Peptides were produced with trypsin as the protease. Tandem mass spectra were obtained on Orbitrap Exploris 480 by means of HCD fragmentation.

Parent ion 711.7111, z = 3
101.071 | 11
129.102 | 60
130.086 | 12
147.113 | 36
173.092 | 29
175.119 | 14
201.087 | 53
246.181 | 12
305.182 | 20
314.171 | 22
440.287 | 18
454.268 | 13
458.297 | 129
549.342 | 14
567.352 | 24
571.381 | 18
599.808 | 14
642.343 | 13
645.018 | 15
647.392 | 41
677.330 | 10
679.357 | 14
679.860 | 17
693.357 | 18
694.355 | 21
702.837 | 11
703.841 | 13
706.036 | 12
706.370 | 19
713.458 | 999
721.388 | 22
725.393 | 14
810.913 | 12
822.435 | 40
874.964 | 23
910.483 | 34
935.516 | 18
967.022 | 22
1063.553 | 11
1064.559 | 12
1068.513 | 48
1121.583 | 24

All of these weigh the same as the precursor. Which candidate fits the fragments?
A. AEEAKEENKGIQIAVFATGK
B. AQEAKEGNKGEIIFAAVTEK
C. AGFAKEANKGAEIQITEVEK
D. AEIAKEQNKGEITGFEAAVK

Choice D (AEIAKEQNKGEITGFEAAVK).

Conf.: 99%
Peak assignments:
  101.071 imm. Q
  129.102 y1-H2O
  130.086 y1-NH3
  147.113 y1
  173.092 a2
  201.087 b2
  246.181 y2
  314.171 b3
  599.808 b11++
  642.343 b6
  645.018 y18+++
  706.036 prec-NH3+++
  706.370 prec-NH3+++ M+1
  721.388 y7
  810.913 y15++
  822.435 y8
  874.964 y16++
  910.483 y17++
  935.516 y9
  967.022 y18++
  1064.559 y10
  1121.583 y11